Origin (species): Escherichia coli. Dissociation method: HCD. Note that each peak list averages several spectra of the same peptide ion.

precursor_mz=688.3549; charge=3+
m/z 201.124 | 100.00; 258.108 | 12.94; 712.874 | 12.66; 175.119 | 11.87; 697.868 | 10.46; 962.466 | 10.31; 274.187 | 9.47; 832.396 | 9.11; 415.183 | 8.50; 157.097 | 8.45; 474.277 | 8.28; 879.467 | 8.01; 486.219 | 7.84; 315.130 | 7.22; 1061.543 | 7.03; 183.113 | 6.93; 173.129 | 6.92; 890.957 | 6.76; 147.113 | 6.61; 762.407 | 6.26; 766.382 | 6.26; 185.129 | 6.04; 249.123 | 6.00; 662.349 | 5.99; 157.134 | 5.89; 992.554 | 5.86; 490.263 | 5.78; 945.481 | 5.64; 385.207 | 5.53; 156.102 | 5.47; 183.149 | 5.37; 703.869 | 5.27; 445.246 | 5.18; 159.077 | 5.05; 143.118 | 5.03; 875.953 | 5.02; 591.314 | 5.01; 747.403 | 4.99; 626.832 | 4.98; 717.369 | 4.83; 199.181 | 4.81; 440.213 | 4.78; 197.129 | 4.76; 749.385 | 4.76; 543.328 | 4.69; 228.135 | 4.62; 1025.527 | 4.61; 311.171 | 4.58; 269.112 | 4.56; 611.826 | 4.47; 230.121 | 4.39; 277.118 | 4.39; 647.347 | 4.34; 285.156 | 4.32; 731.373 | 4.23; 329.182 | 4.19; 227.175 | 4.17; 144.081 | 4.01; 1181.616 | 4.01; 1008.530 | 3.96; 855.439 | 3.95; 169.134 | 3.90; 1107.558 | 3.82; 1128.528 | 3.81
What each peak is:
175.119: y1 +R
274.187: y2 +V
490.263: y4 +SE
415.183: b4
486.219: b5 +A
1061.543: y8-H2O
731.373: y13-NH3++
201.124: a2
228.135: AGV internal
258.108: ADA internal
385.207: GVEV internal
Candidate sequences:
1. DIADAVTAAGVEVAK(+162.05)SEVR	strong, 90%
Elemental formula: C86H147N23O35; Backbone bonds with an ion: 5 of 18; Protein: Large ribosomal subunit protein bL9 (rplI, P0A7R1); Protein's organism: Escherichia coli; Stretches of unproven order: D1-D4, V6-K15, S16-E17